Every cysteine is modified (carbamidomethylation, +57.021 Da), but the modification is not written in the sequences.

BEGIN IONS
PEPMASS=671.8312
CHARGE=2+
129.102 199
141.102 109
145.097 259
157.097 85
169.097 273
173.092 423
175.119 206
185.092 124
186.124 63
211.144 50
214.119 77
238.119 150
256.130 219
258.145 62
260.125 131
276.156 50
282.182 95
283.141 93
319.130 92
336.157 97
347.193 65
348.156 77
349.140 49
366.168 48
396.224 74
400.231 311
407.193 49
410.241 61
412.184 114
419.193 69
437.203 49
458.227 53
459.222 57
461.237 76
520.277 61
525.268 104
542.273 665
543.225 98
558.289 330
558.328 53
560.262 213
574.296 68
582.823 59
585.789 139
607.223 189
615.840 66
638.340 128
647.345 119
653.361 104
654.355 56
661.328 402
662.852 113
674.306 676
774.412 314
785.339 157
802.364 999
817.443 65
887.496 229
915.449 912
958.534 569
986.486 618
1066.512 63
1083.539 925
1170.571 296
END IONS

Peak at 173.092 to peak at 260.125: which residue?
The residue matching the gap of 87.033 is serine (S), residue mass 87.032.

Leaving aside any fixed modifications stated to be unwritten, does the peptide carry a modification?
Negative.

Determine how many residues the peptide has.
It contains 12 residues.

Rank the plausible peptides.
TASPALQNCPQR
Chance of being right: 0.99
Could also be: n/a

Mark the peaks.
PA-CO internal = 141.102, a2 = 145.097, SP-CO internal = 157.097, PA internal = 169.097, b2 = 173.092, y1 = 175.119, SP internal = 185.092, ASP-H2O internal = 238.119, ASP internal = 256.130, b3 = 260.125, PAL internal = 282.182, y3 = 400.231, PALQ internal = 410.241, y7(2+) = 458.227, y9(2+) = 542.273, y4 = 560.262, y10(2+) = 585.789, y5 = 674.306, y6-NH3 = 785.339, y6 = 802.364, y7 = 915.449, y8 = 986.486, y9-NH3 = 1066.512, y9 = 1083.539, y10 = 1170.571

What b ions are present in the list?
b2 and b3.

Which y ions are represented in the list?
y1, y3, y4, y5, y6, y7, y8, y9 and y10.

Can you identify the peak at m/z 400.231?
m/z 400.231: y3, the last 3 residues (PQR), charge 1+.